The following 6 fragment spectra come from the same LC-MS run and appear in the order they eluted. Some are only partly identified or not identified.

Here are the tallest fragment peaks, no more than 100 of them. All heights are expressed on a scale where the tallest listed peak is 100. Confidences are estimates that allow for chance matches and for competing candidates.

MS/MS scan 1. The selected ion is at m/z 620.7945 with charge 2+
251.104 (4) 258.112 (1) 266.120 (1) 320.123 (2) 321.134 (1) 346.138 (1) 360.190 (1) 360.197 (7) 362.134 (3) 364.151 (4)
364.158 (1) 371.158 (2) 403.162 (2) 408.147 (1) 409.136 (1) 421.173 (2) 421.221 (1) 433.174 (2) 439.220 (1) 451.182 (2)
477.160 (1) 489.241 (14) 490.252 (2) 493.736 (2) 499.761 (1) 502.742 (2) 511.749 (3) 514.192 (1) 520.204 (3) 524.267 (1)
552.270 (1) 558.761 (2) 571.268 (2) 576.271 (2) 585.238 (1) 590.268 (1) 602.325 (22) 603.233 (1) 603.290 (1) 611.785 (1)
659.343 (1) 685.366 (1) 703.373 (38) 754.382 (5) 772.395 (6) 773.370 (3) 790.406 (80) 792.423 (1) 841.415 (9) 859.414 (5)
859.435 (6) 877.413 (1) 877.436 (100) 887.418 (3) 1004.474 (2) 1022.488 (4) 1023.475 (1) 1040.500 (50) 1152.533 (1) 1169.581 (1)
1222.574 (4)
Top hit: AEYSSTLQ[Deamidated]NAR (confidence 98%)
Calculated mass: 1239.5731 Da | Cleavages seen: 7 of 10 | Measured neutral mass: 1239.574 Da | Stretches of unproven order: A1-E2, N9-R11
Marked peaks: {"251.104": "internal YS", "346.138": "b3-H2O", "360.197": "y3", "364.151": "b3", "433.174": "b4-H2O", "439.220": "y8²⁺", "451.182": "b4", "489.241": "y4", "511.749": "y9-H2O²⁺", "520.204": "b5-H2O", "576.271": "y10-H2O²⁺", "602.325": "y5", "611.785": "precursor-H2O²⁺", "685.366": "y6-H2O", "703.373": "y6", "772.395": "y7-H2O", "790.406": "y7", "877.436": "y8", "1022.488": "y9-H2O", "1023.475": "y9-NH3", "1040.500": "y9"}

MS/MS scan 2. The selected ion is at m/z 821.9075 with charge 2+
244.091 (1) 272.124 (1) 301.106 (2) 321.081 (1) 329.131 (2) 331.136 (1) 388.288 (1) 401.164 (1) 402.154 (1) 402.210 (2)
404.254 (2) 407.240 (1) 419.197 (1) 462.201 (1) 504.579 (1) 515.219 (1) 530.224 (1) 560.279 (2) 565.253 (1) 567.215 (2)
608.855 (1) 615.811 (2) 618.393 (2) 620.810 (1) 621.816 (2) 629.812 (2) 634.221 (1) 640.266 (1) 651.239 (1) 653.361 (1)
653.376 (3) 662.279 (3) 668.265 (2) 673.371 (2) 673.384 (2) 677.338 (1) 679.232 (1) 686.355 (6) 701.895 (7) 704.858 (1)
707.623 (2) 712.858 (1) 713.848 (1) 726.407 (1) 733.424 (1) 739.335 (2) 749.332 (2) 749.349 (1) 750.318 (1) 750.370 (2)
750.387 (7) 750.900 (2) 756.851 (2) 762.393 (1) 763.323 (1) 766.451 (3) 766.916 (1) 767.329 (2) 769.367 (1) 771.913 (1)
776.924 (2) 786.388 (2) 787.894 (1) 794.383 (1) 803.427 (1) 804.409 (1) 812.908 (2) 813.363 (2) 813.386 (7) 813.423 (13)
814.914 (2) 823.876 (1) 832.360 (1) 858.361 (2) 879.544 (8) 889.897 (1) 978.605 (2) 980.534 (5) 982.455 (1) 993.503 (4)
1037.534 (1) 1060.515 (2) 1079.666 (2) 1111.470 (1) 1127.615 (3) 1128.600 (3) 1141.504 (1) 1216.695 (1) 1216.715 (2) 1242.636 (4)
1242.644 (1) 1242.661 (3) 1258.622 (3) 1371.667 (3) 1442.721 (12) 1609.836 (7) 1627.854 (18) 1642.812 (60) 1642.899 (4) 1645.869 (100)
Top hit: AEAENFTFN[Deamidated]TIKEK (confidence 60%); or AEAEN[Deamidated]FTFNTIKEK (confidence 15%); or anything else (confidence 25%)
Measured neutral mass: 1641.800 Da
Marked peaks, taking the likeliest candidate: {"272.124": "b3", "401.164": "b4", "404.254": "y3", "515.219": "b5", "618.393": "y5", "621.816": "y10²⁺", "662.279": "b6", "677.338": "y11-H2O²⁺", "686.355": "y11²⁺", "712.858": "y12-H2O²⁺", "763.323": "b7", "786.388": "y13²⁺", "812.908": "precursor-H2O²⁺", "813.386": "precursor-NH3²⁺", "1128.600": "y9", "1242.636": "y10", "1371.667": "y11", "1442.721": "y12"}

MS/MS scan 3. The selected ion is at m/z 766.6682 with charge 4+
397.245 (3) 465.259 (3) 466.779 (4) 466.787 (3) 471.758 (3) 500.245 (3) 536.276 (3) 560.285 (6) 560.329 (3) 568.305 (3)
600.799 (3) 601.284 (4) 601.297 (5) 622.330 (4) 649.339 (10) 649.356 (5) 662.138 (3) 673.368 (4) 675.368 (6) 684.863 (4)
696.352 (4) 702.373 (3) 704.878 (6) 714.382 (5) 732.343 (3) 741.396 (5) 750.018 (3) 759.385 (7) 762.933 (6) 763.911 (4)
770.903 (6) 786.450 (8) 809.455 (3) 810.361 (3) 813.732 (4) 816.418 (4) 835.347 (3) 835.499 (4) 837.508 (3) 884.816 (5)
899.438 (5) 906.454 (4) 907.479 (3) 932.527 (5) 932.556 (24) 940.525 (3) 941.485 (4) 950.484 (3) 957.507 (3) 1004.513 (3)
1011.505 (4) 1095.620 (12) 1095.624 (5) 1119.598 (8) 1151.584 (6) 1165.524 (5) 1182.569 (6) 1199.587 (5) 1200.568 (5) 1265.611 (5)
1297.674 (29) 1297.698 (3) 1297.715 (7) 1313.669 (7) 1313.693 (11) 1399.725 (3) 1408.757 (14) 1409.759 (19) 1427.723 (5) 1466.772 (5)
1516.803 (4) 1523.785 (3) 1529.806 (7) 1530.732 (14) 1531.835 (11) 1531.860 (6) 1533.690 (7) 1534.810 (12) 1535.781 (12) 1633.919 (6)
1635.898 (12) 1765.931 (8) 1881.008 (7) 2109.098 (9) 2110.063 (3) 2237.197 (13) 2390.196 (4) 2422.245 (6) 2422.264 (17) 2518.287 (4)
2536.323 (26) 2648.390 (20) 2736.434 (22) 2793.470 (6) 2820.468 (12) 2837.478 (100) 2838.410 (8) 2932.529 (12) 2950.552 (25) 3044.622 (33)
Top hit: ILTSINNAKNIN[Deamidated]EINISDYPKGNYILK (confidence 90%)
Calculated mass: 3062.6288 Da | Cleavages seen: 13 of 26 | Source protein: T9SS C-terminal target domain-containing protein (D1632_14900, A0A3M7L9F9) | Measured neutral mass: 3062.644 Da | Stretches of unproven order: S4-I5, N7-A8, N10-I11, E13-I16, S17-D18, K21-K27
Marked peaks: {"397.245": "b4-H2O", "466.779": "y8²⁺", "560.285": "internal PKGNY", "649.339": "y11²⁺", "649.356": "b12²⁺", "673.368": "internal PKGNYI", "684.863": "y24⁴⁺", "704.878": "b13-H2O²⁺", "809.455": "b8-H2O", "835.499": "y7", "932.556": "y8", "941.485": "y16²⁺", "1095.620": "y9", "1297.674": "y11", "1297.715": "b12", "1408.757": "b13-H2O", "1409.759": "b13-H2O iso1", "1466.772": "y26-H2O²⁺", "1635.898": "b15-H2O", "2109.098": "y18", "2237.197": "y19", "2422.264": "y21", "2518.287": "y22-H2O", "2536.323": "y22", "2736.434": "y24", "2820.468": "y25-NH3", "2837.478": "y25", "2932.529": "y26-H2O", "2950.552": "y26"}

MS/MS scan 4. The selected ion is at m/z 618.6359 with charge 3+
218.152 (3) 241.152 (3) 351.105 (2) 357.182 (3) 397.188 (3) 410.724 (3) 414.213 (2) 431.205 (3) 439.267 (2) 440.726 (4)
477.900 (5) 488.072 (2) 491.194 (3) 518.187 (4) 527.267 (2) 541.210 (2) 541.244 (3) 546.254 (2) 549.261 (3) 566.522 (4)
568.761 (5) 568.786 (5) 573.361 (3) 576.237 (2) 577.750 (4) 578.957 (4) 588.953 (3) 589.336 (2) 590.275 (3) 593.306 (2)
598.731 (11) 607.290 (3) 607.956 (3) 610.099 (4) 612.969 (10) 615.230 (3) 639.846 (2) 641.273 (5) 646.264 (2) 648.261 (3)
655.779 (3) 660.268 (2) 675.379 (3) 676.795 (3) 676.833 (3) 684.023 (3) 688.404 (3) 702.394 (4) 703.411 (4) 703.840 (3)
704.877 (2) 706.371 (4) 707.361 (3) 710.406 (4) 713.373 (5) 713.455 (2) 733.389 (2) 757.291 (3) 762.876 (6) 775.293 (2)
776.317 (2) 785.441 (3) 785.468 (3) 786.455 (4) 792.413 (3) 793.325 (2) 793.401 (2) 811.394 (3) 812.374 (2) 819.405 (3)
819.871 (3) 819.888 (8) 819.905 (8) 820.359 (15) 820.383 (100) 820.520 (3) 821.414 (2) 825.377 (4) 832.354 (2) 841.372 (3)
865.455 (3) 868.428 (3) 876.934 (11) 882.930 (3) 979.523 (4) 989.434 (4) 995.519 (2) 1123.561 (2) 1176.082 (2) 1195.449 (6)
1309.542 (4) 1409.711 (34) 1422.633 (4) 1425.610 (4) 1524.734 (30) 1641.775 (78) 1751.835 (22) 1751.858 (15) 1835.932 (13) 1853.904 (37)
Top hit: TLN[Deamidated]DMRQEYEQ[Deamidated]LIAK (confidence 99%)
Calculated mass: 1852.8877 Da | Cleavages seen: 9 of 14 | Source protein: Keratin, type I cytoskeletal 9 (KRT9, P35527) | Measured neutral mass: 1852.886 Da | Stretches of unproven order: R6-E8, Q11-I13, A14-K15
Marked peaks: {"218.152": "y2", "414.213": "internal RQE", "573.361": "y5", "576.237": "b5", "612.969": "precursor-NH3³⁺", "639.846": "y10²⁺", "641.273": "b10²⁺", "702.394": "y6", "762.876": "y12²⁺", "811.394": "y13-H2O²⁺", "820.383": "y13²⁺", "865.455": "y7", "868.428": "y14-NH3²⁺", "876.934": "y14²⁺", "989.434": "b8", "1409.711": "y11", "1524.734": "y12", "1853.904": "precursor"}

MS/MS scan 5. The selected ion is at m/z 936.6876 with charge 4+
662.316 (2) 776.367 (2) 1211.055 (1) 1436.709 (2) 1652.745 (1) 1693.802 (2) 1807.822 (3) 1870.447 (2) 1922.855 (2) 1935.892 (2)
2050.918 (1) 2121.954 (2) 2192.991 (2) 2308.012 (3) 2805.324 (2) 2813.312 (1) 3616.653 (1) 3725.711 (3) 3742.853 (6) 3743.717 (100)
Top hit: KDDLSKFEC[Carbamidomethyl]TVIDAAQN[Deamidated]GVMDSSSRPNADDSTLR (confidence 50%); or anything else (confidence 50%)
Measured neutral mass: 3742.721 Da
Marked peaks: {"662.316": "b11²⁺", "776.367": "b13²⁺", "1211.055": "y23²⁺", "1436.709": "b12", "1693.802": "b15", "1807.822": "y17", "1922.855": "y18", "2050.918": "y19", "2121.954": "y20", "2192.991": "y21", "2308.012": "y22", "3743.717": "precursor"}

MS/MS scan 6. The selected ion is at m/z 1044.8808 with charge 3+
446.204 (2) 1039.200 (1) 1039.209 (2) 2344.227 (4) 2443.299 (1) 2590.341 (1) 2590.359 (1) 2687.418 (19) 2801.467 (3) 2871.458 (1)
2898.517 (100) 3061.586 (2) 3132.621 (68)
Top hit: AYPNPFVDEVTISDIAN[Deamidated]VNKVLVNDISGK (confidence 25%); or AYPNPFVDEVTISDIANVN[Deamidated]KVLVNDISGK (confidence 25%); or AYPNPFVDEVTISDIANVNKVLVN[Deamidated]DISGK (confidence 25%); or anything else (confidence 25%)
Measured neutral mass: 3131.621 Da
Marked peaks, taking the likeliest candidate: {"446.204": "b4", "1039.200": "precursor-NH3³⁺", "2344.227": "y22", "2443.299": "y23", "2590.359": "y24", "2687.418": "y25", "2801.467": "y26", "2898.517": "y27", "3061.586": "y28", "3132.621": "precursor"}

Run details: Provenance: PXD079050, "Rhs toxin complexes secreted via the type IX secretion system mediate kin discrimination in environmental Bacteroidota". The sample was obtained from Chryseobacterium nematophagum. Conditions of this sample: material: culture supernatant (secreted proteins); genotype: wild type; time: overnight culture; extract: TCA precipitation. Enzyme used for proteolysis: trypsin. Source instrument: timsTOF HT.